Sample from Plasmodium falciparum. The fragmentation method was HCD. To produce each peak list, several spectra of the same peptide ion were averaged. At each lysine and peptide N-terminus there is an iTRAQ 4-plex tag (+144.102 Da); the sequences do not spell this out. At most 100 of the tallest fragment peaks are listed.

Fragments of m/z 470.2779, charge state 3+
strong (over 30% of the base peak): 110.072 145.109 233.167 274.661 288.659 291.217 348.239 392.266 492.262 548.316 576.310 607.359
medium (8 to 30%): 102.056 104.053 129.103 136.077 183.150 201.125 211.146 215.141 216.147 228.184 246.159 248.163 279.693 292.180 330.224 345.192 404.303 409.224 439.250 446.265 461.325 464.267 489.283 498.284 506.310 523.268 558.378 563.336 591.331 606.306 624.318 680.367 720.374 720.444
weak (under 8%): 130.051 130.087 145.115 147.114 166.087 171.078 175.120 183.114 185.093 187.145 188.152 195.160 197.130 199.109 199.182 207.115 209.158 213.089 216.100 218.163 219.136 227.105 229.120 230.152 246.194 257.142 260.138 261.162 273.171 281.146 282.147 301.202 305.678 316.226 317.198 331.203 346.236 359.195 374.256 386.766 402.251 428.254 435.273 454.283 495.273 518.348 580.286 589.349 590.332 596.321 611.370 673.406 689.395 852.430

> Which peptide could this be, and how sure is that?
FFHIITNTK (99%)

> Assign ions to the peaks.
H immonium 110.072, whole tag 145.109, b3^2 288.659, y1 291.217, b1 292.180, y2-H2O 374.256, y2 392.266, b2 439.250, y3-NH3 489.283, y3 506.310, a3 548.316, b3 576.310, y4-H2O 589.349, y4-NH3 590.332, y4 607.359, b4 689.395, y5 720.444